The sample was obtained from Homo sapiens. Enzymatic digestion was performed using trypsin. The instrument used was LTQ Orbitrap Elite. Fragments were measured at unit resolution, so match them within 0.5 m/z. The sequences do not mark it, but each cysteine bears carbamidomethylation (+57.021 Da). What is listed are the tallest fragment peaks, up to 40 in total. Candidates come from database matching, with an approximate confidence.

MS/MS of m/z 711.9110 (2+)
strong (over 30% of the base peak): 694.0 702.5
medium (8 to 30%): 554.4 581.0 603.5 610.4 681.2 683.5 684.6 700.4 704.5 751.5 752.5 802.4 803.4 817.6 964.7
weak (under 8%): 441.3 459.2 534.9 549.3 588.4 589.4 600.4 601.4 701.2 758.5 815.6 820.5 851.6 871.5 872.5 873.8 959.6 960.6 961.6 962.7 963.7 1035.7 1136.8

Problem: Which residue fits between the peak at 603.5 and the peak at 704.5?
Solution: The two peaks differ by 101.0; this matches threonine (T), residue mass 101.0.

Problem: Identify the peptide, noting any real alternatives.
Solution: ANTTAFLTPLEIK[Label:2H(4)]
Confidence: secure
Not ruled out: none

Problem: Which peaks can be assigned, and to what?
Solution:
441.3	b5-H2O
459.2	b5
588.4	b6-H2O
603.5	y5
610.4	y11-H2O 2+
704.5	y6
802.4	b8-H2O
803.4	b8-NH3
817.6	y7
820.5	b8
964.7	y8
1035.7	y9
1136.8	y10

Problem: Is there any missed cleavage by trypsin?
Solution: No missed cleavages.

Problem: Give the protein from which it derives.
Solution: CD2-associated protein (CD2AP, Q9Y5K6), residues 558 to 570.

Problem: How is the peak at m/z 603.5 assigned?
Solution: Peak at m/z 603.5, assigned y5: the last 5 residues (PLEIK), charge 1+.